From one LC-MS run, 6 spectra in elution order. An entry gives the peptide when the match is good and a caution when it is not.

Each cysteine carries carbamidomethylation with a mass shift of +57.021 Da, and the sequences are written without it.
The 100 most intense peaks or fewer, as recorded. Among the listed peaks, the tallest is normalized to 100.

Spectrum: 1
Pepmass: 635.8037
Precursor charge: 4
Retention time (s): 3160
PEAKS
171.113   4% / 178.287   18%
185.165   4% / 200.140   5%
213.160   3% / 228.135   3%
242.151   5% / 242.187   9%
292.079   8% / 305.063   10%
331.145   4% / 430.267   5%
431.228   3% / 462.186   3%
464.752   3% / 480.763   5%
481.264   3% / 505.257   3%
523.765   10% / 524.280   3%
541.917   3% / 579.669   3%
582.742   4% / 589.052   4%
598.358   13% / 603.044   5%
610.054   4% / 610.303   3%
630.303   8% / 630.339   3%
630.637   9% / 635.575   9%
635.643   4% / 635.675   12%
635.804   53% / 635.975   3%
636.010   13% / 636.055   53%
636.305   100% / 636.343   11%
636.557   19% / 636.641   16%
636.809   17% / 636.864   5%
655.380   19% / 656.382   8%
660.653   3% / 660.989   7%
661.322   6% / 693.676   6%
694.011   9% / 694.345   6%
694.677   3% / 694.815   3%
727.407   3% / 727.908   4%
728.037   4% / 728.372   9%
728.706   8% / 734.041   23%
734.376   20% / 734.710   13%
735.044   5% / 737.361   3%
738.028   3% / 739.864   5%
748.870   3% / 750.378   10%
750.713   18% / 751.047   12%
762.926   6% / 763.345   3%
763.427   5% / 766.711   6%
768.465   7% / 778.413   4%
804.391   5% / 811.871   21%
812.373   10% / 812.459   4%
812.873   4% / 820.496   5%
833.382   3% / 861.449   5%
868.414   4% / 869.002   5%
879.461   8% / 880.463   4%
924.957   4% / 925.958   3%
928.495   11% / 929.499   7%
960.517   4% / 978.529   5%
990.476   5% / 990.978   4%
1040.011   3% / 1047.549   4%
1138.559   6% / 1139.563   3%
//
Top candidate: MCGLVMLLPHGYE[+14.0157]GQGPEHSSAR [20%]; MCGLVMLLPHGYEGQGPE[+14.0157]HSSAR [20%]; other [60%]
Positional isomers that this scan does not fully resolve.
Assignments (first sequence): 694.815 (y13++) | 763.345 (y14++) | 811.871 (y15++) | 868.414 (y16++) | 924.957 (y17++) | 990.476 (y18++) | 660.653 (y18+++) | 1040.011 (y19++) | 693.676 (y19+++) | 750.378 (y21+++) | 603.044 (y22++++) | 292.079 (b2+) | 462.186 (b4+) | 635.804 (precursor++++) | 636.055 (precursor++++ iso1) | 636.305 (precursor++++ iso2) | 636.557 (precursor++++ iso3) | 660.989 (y18+++ iso1) | 661.322 (y18+++ iso2) | 694.011 (y19+++ iso1) | 694.345 (y19+++ iso2) | 694.677 (y19+++ iso3) | 750.713 (y21+++ iso1) | 751.047 (y21+++ iso2) | 812.373 (y15++ iso1) | 812.873 (y15++ iso2) | 990.978 (y18++ iso1)

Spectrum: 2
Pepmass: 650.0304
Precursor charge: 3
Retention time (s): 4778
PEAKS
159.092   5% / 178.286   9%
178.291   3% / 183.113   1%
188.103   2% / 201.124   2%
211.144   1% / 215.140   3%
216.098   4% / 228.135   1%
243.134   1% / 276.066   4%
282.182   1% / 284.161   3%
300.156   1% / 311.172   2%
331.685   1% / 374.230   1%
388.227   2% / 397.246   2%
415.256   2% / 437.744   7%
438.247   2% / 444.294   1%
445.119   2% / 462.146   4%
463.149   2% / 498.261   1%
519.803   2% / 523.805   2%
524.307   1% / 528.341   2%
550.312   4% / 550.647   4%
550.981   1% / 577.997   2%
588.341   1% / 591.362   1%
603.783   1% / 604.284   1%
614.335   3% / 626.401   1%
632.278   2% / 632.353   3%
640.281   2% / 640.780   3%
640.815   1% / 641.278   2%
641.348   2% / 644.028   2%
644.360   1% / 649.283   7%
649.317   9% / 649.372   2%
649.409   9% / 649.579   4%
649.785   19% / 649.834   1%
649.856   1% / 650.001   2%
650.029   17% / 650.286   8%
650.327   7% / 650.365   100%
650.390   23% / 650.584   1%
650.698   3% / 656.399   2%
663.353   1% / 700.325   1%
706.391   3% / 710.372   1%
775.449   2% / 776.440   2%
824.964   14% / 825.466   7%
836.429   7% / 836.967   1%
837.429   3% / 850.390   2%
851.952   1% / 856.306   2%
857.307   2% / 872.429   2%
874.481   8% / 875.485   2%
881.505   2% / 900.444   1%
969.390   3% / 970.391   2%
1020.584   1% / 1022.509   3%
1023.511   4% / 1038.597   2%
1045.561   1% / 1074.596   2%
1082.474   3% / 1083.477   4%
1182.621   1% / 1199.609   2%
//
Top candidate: ADLPLLSHNLPADFAALR[+14.0157] [35%]; other [65%]
Assignments: 444.294 (y4+) | 591.362 (y5+) | 706.391 (y6+) | 874.481 (y8+) | 437.744 (y8++) | 663.353 (y12++) | 776.440 (y14++) | 824.964 (y15++) | 550.312 (y15+++) | 881.505 (y16++) | 300.156 (b3+) | 1074.596 (b10+) | 644.028 (precursor-H2O+++) | 650.029 (precursor+++) | 282.182 (LPA internal) | 438.247 (y8++ iso1) | 550.647 (y15+++ iso1) | 550.981 (y15+++ iso2) | 644.360 (precursor-H2O+++ iso1) | 825.466 (y15++ iso1) | 875.485 (y8+ iso1)

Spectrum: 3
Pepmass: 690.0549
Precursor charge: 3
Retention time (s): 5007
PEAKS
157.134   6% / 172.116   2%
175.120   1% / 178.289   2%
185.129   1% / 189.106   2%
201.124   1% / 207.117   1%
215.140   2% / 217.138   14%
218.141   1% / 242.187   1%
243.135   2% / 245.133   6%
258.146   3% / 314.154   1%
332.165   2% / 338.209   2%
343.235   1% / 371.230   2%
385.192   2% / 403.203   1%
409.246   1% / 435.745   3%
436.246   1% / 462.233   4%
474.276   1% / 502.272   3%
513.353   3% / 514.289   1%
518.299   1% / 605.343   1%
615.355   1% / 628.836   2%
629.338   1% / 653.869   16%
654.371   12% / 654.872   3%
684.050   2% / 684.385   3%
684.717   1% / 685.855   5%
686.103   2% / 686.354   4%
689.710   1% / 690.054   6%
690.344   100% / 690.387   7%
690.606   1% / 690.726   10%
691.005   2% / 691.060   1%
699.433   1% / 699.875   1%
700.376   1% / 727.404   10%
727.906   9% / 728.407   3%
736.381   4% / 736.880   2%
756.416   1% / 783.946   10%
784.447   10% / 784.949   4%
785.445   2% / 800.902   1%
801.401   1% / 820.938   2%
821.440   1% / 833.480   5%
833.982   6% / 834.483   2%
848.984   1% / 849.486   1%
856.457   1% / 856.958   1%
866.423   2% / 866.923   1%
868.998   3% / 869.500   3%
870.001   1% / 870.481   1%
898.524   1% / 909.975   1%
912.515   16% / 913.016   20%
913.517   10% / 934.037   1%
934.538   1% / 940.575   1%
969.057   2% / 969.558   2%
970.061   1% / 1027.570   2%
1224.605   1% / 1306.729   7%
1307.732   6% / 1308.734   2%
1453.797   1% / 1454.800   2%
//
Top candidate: LMSAVLKQQGLPAAWLDAR [40%]; other [60%]
Assignments: 175.120 (y1+) | 1453.797 (y13+) | 727.404 (y13++) | 783.946 (y14++) | 833.480 (y15++) | 868.998 (y16++) | 912.515 (y17++) | 245.133 (b2+) | 332.165 (b3+) | 403.203 (b4+) | 502.272 (b5+) | 615.355 (b6+) | 314.154 (b3-H2O+) | 385.192 (b4-H2O+) | 217.138 (a2+) | 474.276 (a5+) | 684.050 (precursor-H2O+++) | 690.054 (precursor+++) | 258.146 (SAV internal) | 371.230 (SAVL internal) | 218.141 (a2+ iso1) | 684.385 (precursor-H2O+++ iso1) | 684.717 (precursor-H2O+++ iso2) | 690.387 (precursor+++ iso1) | 690.726 (precursor+++ iso2) | 691.060 (precursor+++ iso3) | 727.906 (y13++ iso1) | 728.407 (y13++ iso2) | 784.447 (y14++ iso1) | 784.949 (y14++ iso2) | 785.445 (y14++ iso3) | 833.982 (y15++ iso1) | 834.483 (y15++ iso2) | 869.500 (y16++ iso1) | 870.001 (y16++ iso2) | 913.016 (y17++ iso1) | 913.517 (y17++ iso2) | 1454.800 (y13+ iso1)

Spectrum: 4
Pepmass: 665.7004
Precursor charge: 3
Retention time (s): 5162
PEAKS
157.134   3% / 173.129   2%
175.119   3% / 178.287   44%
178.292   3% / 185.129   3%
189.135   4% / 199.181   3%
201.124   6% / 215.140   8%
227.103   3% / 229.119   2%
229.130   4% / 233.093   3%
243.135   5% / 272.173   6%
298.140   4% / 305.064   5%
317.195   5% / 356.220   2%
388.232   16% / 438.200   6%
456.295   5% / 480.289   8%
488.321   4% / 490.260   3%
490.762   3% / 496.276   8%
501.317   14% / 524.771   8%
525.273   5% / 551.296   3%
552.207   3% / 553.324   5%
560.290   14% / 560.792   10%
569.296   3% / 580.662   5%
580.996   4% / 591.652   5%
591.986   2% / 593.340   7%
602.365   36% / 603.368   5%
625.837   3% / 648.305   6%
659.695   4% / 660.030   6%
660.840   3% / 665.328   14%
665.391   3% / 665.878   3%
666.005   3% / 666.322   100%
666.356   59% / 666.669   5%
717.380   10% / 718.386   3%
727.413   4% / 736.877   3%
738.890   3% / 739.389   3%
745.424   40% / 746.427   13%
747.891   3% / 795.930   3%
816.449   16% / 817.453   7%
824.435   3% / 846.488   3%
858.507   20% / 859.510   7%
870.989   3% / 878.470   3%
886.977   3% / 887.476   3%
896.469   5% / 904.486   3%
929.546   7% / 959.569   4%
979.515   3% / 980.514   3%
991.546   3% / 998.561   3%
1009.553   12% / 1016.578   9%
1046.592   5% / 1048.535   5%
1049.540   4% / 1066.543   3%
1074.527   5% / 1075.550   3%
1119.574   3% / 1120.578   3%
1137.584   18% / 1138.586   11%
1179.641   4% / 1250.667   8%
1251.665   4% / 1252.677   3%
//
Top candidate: KSTAESIVYSALE[+14.0157]TLAQR[+14.0157] [90%]
Precursor error: +5.5 ppm; Share of listed intensity explained: 48%; Backbone bonds with an ion: 11 of 17; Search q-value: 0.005; Taxon: Escherichia coli
Assignments: 189.135 (y1+) | 317.195 (y2+) | 388.232 (y3+) | 501.317 (y4+) | 602.365 (y5+) | 745.424 (y6+) | 858.507 (y7+) | 929.546 (y8+) | 1016.578 (y9+) | 1179.641 (y10+) | 717.380 (b7+) | 816.449 (b8+) | 979.515 (b9+) | 490.260 (b9++) | 1066.543 (b10+) | 1137.584 (b11+) | 569.296 (b11++) | 1250.667 (b12+) | 625.837 (b12++) | 747.891 (b14++) | 727.413 (y6-H2O+) | 998.561 (y9-H2O+) | 1048.535 (b10-H2O+) | 524.771 (b10-H2O++) | 1119.574 (b11-H2O+) | 560.290 (b11-H2O++) | 738.890 (b14-H2O++) | 659.695 (precursor-H2O+++) | 660.030 (precursor-NH3+++) | 157.134 (AL-CO internal) | 173.129 (SI-CO internal) | 185.129 (AL internal) | 201.124 (SI internal) | 215.140 (TL internal) | 490.762 (b9++ iso1) | 525.273 (b10-H2O++ iso1) | 560.792 (b11-H2O++ iso1) | 603.368 (y5+ iso1) | 718.386 (b7+ iso1) | 739.389 (b14-H2O++ iso1) | 746.427 (y6+ iso1) | 817.453 (b8+ iso1) | 859.510 (y7+ iso1) | 980.514 (b9+ iso1) | 1049.540 (b10-H2O+ iso1) | 1120.578 (b11-H2O+ iso1) | 1138.586 (b11+ iso1) | 1251.665 (b12+ iso1) | 1252.677 (b12+ iso2)

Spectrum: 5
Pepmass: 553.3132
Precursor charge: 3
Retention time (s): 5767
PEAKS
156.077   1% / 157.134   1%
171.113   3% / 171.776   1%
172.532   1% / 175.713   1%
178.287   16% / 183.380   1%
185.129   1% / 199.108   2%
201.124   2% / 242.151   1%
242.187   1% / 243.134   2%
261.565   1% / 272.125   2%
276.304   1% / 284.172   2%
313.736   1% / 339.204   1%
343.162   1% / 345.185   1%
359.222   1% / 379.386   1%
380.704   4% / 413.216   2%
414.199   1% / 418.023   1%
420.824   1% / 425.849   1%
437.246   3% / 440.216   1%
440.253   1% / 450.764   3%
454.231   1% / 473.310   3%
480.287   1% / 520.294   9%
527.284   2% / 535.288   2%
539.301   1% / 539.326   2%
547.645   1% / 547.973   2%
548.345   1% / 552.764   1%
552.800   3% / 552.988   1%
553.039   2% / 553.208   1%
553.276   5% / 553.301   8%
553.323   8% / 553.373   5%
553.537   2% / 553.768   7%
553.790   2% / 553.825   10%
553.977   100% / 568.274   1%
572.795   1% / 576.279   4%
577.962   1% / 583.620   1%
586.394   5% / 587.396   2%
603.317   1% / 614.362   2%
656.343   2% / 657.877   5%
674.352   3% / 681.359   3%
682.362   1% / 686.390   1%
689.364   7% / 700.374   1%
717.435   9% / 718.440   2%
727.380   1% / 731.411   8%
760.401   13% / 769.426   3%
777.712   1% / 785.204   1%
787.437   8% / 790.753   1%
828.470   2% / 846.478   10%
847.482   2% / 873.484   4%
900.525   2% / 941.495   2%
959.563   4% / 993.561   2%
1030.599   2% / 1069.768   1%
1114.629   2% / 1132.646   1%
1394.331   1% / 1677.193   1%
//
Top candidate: GAE[+14.0157]AALTALEMINVLK [85%]; other [15%]
Precursor error: +3.5 ppm; Share of listed intensity explained: 17%; Backbone bonds with an ion: 10 of 15; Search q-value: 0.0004; Taxon: Escherichia coli
Assignments: 473.310 (y4+) | 586.394 (y5+) | 717.435 (y6+) | 359.222 (y6++) | 846.478 (y7+) | 959.563 (y8+) | 480.287 (y8++) | 1030.599 (y9+) | 272.125 (b3+) | 343.162 (b4+) | 414.199 (b5+) | 527.284 (b6+) | 941.495 (b10+) | 242.187 (y2-H2O+) | 828.470 (y7-H2O+) | 1114.629 (y10-NH3+) | 614.362 (y11-NH3++) | 681.359 (b8-H2O+) | 587.396 (y5+ iso1) | 682.362 (b8-H2O+ iso1) | 718.440 (y6+ iso1) | 847.482 (y7+ iso1)

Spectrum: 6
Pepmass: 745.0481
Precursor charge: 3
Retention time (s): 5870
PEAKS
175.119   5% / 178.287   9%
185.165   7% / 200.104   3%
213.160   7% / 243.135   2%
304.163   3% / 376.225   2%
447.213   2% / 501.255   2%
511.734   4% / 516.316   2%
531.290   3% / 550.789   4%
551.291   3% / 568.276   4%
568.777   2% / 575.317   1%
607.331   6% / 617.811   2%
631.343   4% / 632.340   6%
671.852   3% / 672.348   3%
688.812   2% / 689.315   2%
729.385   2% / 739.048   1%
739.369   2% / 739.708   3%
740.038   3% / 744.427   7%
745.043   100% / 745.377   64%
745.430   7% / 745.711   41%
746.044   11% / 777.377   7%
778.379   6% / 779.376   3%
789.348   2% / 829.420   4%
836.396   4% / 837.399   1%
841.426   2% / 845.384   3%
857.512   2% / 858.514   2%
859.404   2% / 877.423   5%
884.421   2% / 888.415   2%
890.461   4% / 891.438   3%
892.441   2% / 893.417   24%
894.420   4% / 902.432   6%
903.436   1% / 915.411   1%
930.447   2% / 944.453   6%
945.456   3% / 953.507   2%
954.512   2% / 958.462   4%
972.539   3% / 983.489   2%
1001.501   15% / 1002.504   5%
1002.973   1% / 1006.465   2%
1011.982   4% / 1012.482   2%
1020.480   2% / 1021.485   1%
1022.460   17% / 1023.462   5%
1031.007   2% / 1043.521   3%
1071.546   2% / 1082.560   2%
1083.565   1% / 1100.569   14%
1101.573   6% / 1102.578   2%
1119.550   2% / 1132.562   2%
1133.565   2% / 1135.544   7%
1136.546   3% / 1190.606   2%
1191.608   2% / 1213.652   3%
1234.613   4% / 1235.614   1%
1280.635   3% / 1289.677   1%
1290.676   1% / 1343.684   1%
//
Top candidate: unidentified

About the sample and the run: This one is from Escherichia coli. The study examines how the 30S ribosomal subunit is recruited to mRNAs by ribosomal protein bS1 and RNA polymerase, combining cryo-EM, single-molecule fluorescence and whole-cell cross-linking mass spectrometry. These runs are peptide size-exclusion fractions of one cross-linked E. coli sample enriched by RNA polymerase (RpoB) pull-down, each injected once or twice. Sample conditions: fraction: peptide SEC fraction 8. Protease used: trypsin. Data were collected with HCD fragmentation on Orbitrap Fusion Lumos.